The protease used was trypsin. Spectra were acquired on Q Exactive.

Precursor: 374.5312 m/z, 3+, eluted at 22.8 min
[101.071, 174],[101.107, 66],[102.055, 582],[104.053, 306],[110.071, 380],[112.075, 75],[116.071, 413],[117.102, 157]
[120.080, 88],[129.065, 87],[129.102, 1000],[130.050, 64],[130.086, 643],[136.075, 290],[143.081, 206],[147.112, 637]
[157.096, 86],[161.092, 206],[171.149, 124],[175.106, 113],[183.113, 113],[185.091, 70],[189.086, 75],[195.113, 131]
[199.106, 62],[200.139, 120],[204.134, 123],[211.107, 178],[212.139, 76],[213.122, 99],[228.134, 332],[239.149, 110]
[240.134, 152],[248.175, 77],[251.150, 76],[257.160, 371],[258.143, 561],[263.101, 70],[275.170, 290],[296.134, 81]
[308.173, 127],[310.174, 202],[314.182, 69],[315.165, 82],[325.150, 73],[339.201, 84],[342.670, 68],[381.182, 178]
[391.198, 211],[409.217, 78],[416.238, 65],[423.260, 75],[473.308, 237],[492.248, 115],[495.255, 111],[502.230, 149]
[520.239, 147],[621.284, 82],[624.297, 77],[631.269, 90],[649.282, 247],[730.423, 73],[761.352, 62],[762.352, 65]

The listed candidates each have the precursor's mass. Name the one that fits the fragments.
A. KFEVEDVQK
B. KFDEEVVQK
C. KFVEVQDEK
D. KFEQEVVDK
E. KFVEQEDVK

Choose B, KFDEEVVQK. Ion types: b and y; matched: 2 for A, 7 for B, 1 for C, 1 for D and 1 for E.

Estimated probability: 0.99
Annotation:
* 129.102 = y1-18
* 130.086 = y1-17
* 147.112 = y1
* 102.055 = immonium E
* 258.143 = y2-17
* 257.160 = y2-18
* 275.170 = y2
* 649.282 = b5
* 473.308 = y4
* 391.198 = b3
* 101.071 = immonium Q
* 502.230 = b4-18
* 520.239 = b4
* 492.248 = a4
* 631.269 = b5-18
* 120.080 = immonium F
* 621.284 = a5
* 248.175 = a2
* 325.150 = b5(2+)
* 101.107 = a1